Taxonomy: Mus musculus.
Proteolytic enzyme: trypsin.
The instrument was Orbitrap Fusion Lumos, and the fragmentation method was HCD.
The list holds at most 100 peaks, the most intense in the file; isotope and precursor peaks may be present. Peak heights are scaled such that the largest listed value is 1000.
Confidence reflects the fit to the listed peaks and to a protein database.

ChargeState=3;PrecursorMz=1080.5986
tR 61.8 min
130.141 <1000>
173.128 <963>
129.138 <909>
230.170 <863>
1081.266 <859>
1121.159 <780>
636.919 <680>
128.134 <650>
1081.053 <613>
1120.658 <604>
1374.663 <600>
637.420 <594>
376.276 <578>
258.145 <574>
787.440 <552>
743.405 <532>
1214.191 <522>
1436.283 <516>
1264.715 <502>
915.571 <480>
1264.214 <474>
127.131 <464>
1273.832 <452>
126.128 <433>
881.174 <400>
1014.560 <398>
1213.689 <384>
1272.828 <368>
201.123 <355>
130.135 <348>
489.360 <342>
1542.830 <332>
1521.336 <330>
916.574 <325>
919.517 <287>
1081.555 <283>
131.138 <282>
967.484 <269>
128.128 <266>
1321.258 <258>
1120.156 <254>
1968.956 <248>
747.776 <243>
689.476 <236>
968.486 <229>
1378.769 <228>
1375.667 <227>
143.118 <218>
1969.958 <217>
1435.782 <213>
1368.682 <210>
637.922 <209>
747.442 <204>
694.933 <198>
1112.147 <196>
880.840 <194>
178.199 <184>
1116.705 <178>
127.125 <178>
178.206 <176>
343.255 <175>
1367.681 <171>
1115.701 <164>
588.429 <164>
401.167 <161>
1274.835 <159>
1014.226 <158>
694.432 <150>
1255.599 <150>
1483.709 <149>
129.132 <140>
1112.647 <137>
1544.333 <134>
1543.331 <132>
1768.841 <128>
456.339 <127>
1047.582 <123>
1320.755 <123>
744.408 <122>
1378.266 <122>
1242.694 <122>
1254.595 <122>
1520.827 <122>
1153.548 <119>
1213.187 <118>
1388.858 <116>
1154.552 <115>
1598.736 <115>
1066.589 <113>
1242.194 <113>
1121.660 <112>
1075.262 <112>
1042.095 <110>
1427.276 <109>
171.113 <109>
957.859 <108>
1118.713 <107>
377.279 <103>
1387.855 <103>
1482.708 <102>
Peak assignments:
| m/z | ion |
|---|---|
| 130.141 | reporter |
| 173.128 | a2 |
| 129.138 | reporter |
| 230.170 | cleaved tag |
| 1121.159 | y15++ iso2 |
| 636.919 | y7++ |
| 128.134 | reporter |
| 1120.658 | y15++ iso1 |
| 637.420 | y7++ iso1 |
| 376.276 | y1 |
| 258.145 | b3 |
| 915.571 | y6 |
| 127.131 | reporter |
| 1273.832 | y7 iso1 |
| 126.128 | reporter |
| 1272.828 | y7 |
| 201.123 | b2 |
| 130.135 | reporter |
| 489.360 | y2 |
| 916.574 | y6 iso1 |
| 131.138 | reporter |
| 128.128 | reporter |
| 1120.156 | y15++ |
| 689.476 | y4 |
| 637.922 | y7++ iso2 |
| 694.933 | y8++ iso1 |
| 127.125 | reporter |
| 588.429 | y3 |
| 401.167 | int. GIDD |
| 1274.835 | y7 iso2 |
| 694.432 | y8++ |
| 129.132 | reporter |
| 1213.187 | y17++ |
| 1388.858 | y8 iso1 |
| 1121.660 | y15++ iso3 |
| 377.279 | y1 iso1 |
| 1387.855 | y8 |
ID: TVGIDDLTGEPLIQREDDK(+229.16)PETVIK(+229.16) (confident)
PTMs: a TMT 6/10/11-plex tag on K19 and a TMT 6/10/11-plex tag on K25
Precursor mass error: +1.2 ppm
Species: Mus musculus